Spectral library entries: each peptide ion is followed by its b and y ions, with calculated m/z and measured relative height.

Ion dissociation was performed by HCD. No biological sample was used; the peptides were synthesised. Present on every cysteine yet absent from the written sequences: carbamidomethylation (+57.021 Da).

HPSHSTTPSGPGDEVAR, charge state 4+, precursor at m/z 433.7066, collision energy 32
173.116 15 y3++
175.119 388 y1+
230.109 33 b4++
235.119 163 b2+
246.156 417 y2+
250.117 15 b7+++
273.625 41 b5++
322.151 34 b3+
324.148 94 b6++
345.224 599 y3+
372.188 298 y7++
374.672 305 b7++
400.698 20 y8++
423.199 31 b8++
459.210 75 b4+
466.715 93 b9++
474.267 537 y4+
495.225 214 b10++
496.223 62 b15+++
546.242 35 b5+
572.263 55 b12++
589.294 350 y5+
629.776 17 b13++
646.315 999 y6+
694.297 30 b14++
743.368 73 y7+
748.337 360 b7+
749.350 104 y15++
800.390 33 y8+
989.444 33 b10+

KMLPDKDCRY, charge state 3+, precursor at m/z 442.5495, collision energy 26
182.081 8 y1+
260.143 22 b2+
307.124 25 y4++
338.182 15 y2+
357.204 12 b6++
371.171 143 y5++
373.227 58 b3+
414.718 35 b7++
428.685 30 y6++
470.280 5 b4+
477.211 999 y7++
498.213 203 y3+
533.753 568 y8++
572.784 6 b9++
585.307 62 b5+
599.273 573 y9++
613.240 245 y4+
713.401 6 b6+
741.335 50 y5+
856.362 41 y6+
953.415 167 y7+
1066.499 3 y8+

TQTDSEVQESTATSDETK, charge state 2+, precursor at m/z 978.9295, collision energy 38
147.113 82 y1+
230.114 999 b2+
248.160 311 y2+
331.161 162 b3+
377.203 153 y3+
446.188 136 b4+
492.230 228 y4+
533.220 76 b5+
579.262 443 y5+
680.310 508 y6+
751.347 339 y7+
761.331 46 b7+
852.395 267 y8+
939.427 497 y9+
1068.469 352 y10+
1196.528 235 y11+
1295.596 211 y12+
1424.639 56 y13+
1511.671 49 y14+
1626.698 20 y15+
1727.745 13 y16+

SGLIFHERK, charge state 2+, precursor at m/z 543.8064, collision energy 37
145.061 59 b2+
147.113 33 y1+
258.145 626 b3+
285.161 142 y4++
303.214 145 y2+
358.696 196 y5++
371.229 47 b4+
415.238 146 y6++
432.257 161 y3+
470.754 6 b8++
471.780 41 y7++
500.290 39 y8++
518.297 4 b5+
569.315 528 y4+
655.356 16 b6+
716.384 999 y5+
784.399 4 b7+
829.468 393 y6+
940.500 4 b8+
942.552 42 y7+
999.573 16 y8+

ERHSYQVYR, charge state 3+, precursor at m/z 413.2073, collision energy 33
175.119 783 y1+
212.109 293 b3++
255.625 177 b4++
286.151 386 b2+
337.156 64 b5++
338.182 631 y2+
401.186 55 b6++
423.210 483 b3+
437.251 999 y3+
510.242 579 b4+
565.309 830 y4+
673.305 268 b5+
728.373 179 y5+
801.364 91 b6+
815.405 103 y6+